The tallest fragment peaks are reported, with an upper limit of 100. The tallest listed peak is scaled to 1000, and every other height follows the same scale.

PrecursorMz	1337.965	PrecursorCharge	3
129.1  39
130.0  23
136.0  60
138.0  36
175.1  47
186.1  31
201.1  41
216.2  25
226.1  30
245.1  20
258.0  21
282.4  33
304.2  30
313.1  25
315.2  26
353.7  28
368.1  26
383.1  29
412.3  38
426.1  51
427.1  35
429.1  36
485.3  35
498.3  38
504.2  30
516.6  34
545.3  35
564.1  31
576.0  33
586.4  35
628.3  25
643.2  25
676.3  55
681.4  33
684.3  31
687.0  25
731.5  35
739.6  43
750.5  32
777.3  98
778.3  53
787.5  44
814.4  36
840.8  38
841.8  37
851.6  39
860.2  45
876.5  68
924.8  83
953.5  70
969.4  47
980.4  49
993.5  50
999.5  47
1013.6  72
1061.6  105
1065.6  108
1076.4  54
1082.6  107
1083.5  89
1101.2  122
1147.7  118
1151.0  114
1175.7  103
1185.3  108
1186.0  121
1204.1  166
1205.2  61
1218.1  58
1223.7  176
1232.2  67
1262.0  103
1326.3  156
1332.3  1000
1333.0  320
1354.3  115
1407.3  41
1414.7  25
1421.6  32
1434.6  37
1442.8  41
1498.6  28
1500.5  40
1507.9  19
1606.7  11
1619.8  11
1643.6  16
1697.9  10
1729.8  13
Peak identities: y1 at 175.1 | y2 at 304.2 | y4 at 545.3 | y5 at 676.3 | y6 at 777.3 | y7 at 876.5 | y8 at 1013.6 | y13 at 1606.7 | y15 2+ at 924.8 | y16 2+ at 993.5 | y18 2+ at 1065.6 | y19 2+ at 1101.2 | y24 2+ at 1407.3 | y25 2+ at 1442.8 | y30 3+ at 1185.3 | y32 3+ at 1262.0 | b19 2+ at 1082.6 | b21 2+ at 1204.1 | b22 2+ at 1232.2 | b24 2+ at 1354.3 | a2 at 201.1 | precursor-H2O 3+ at 1332.3 | Y immonium at 136.0 | y6 13C at 778.3
Shortlist: {"EVDDLEQWIAEREVVAGSHELGQ[+0.9840]DYEHVTMLQER": 0.80}
Observed mass: 4010.873 Da

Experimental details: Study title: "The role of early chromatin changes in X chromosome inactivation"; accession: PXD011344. The sample comes from Mus musculus. Sample conditions: strain: TX1072 female embryonic stem cell line or derived clone; material: embryonic stem cell nuclear extract; extract: anti-FLAG immunoprecipitation, on-bead digest. enzyme=trypsin. Instrument used: Orbitrap Fusion. Fragmentation used: HCD. MS2 resolution: low (0.5 m/z tolerance).